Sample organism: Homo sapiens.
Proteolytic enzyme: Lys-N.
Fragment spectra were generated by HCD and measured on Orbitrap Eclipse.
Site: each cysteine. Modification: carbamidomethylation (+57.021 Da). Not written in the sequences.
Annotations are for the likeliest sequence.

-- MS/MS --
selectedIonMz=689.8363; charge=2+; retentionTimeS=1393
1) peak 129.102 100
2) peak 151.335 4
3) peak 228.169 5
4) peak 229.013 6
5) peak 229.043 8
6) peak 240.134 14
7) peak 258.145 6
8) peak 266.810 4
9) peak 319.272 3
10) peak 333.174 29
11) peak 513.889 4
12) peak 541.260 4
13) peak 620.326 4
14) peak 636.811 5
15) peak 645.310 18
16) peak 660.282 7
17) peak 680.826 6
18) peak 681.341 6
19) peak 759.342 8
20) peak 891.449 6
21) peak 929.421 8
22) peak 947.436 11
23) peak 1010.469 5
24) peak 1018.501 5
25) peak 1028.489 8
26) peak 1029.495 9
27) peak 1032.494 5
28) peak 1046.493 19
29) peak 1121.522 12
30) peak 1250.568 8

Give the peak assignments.
y3 at 333.174, y6 at 620.326, y9 at 891.449, y11 at 1121.522, y12 at 1250.568, b2 at 258.145, b6 at 660.282, b7 at 759.342, b9 at 947.436, b10 at 1046.493, b12²⁺ at 645.310, b2-H2O at 240.134, b9-H2O at 929.421, b10-H2O at 1028.489, b12-NH3²⁺ at 636.811, a10 at 1018.501, p-H2O²⁺ at 680.826, internal-VK at 228.169, b10-H2O isotope at 1029.495

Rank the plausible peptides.
KETEGDVTSVKDA - firm

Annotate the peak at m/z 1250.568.
m/z 1250.568: y12, the last 12 residues (ETEGDVTSVKDA), charge 1+.

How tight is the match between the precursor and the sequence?
The calculated value is m/z 689.8385, and the resulting error is -3.1 ppm.

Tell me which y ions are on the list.
y3, y6, y9, y11 and y12.

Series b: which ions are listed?
b2, b6, b7, b9, b10 and b12.